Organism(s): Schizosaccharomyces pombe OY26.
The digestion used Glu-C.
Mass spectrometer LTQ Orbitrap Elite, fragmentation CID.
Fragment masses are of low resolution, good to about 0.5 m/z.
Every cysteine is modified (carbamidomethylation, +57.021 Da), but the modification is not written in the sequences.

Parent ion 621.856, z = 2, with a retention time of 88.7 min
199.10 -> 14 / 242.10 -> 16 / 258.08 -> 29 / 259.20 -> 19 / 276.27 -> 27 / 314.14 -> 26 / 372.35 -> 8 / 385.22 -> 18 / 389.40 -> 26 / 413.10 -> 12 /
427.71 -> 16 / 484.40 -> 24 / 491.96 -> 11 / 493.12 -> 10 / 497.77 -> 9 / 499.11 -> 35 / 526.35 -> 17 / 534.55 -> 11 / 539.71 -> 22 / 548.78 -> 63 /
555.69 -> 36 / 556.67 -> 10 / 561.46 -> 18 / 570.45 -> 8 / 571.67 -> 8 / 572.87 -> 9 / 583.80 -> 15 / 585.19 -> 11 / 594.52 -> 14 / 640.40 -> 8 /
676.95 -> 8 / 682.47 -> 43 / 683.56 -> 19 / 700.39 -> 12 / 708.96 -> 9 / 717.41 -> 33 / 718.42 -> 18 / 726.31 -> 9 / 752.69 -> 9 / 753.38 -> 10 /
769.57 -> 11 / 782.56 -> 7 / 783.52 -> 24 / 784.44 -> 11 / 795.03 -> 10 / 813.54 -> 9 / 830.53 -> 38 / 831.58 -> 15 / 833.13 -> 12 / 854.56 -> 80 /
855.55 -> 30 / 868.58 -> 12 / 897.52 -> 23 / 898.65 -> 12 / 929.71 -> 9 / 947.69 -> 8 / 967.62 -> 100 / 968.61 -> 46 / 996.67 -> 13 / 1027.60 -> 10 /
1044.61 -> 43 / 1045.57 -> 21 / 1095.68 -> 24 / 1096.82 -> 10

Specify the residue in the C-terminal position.
Glutamate, E.

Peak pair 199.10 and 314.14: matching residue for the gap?
With a residue mass of 115.03, aspartate (D) matches the gap of 115.04.

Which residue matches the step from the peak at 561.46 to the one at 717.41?
A gap of 155.95 fits arginine (R), residue mass 156.10.

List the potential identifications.
VVDVLRTALQE
Conf.: 0.99

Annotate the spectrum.
199.10	b2
276.27	y2
314.14	b3
372.35	y3-NH3
385.22	a4
526.35	b5
561.46	y5
682.47	b6
683.56	b6 M+1
700.39	y6-NH3
717.41	y6
718.42	y6 M+1
783.52	b7
784.44	b7 M+1
830.53	y7
831.58	y7 M+1
854.56	b8
855.55	b8 M+1
929.71	y8
967.62	b9
968.61	b9 M+1
1027.60	y9-NH3
1044.61	y9
1045.57	y9 M+1
1095.68	b10
1096.82	b10 M+1

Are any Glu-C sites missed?
Zero missed sites.

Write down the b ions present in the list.
b2, b3, b5, b6, b7, b8, b9 and b10.